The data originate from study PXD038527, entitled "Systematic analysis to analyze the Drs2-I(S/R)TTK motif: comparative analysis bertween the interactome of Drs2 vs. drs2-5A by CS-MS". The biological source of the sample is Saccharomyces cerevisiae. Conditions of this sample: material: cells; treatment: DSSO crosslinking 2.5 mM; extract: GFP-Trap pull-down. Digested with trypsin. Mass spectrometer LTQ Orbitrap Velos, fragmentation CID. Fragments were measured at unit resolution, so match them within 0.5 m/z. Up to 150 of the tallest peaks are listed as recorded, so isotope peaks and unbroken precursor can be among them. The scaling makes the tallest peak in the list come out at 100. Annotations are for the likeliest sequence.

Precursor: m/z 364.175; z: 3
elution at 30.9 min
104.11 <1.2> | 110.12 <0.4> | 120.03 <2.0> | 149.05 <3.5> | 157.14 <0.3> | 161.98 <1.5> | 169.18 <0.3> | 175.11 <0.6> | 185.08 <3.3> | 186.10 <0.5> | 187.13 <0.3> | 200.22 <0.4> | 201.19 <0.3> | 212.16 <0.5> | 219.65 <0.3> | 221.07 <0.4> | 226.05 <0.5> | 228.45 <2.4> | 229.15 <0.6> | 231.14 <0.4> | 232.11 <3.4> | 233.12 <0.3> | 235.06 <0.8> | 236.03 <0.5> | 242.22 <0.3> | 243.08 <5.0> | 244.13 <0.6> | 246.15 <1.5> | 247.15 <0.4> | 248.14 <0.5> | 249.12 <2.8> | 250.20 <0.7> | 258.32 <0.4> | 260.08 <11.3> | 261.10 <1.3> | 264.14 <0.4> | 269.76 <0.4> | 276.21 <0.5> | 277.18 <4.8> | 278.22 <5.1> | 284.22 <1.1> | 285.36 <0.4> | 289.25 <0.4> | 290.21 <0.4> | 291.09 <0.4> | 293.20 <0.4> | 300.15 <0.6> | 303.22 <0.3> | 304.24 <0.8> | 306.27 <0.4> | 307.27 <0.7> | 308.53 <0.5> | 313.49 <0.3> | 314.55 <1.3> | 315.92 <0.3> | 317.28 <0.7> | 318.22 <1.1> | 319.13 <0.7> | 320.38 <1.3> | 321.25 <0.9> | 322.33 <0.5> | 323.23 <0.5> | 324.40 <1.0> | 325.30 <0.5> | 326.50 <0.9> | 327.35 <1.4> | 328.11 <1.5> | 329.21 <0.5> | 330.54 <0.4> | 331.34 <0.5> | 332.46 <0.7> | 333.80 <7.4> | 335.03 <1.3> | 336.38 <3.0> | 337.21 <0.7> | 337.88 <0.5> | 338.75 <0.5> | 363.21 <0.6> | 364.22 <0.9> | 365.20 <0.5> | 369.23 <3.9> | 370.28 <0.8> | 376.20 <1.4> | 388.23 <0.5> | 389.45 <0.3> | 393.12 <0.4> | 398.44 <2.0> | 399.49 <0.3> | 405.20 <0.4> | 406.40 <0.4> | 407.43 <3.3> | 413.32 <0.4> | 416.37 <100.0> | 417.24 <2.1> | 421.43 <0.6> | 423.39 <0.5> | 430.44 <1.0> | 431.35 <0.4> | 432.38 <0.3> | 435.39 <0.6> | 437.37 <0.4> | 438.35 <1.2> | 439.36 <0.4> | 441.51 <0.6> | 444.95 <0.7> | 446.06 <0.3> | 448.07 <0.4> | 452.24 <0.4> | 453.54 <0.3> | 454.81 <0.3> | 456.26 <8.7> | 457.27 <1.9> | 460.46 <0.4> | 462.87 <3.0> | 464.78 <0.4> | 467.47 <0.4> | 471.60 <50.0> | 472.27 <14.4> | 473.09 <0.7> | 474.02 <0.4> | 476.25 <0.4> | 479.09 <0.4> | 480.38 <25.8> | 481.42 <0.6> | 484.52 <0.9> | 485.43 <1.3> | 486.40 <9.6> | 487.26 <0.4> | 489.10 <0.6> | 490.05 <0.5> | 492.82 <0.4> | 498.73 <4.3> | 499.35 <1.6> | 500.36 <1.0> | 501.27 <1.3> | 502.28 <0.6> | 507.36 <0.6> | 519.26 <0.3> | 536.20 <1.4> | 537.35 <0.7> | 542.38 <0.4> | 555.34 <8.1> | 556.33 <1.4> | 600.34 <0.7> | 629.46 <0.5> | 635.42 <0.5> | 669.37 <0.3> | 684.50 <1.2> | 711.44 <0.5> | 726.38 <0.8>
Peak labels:
mz,ion
416.37,y7++
480.38,y8++
260.08,b2
456.26,y4
555.34,y5
333.80,y6-H2O++
278.22,y5++
243.08,b2-NH3
369.23,y3
185.08,y3++
120.03,imm(F)
457.27,y4 isotope
556.33,y5 isotope
370.28,y3 isotope
ID: MQFEVSHGR (0.99)
Matched intensity: 50%
Cleavages seen: 5 of 8
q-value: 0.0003
Source protein: Rho-GTPase-activating protein RGD2 (RGD2, P43556)
Position in protein: 42-50
Species: Saccharomyces cerevisiae
Stretches of unproven order: F3-E4, H7-R9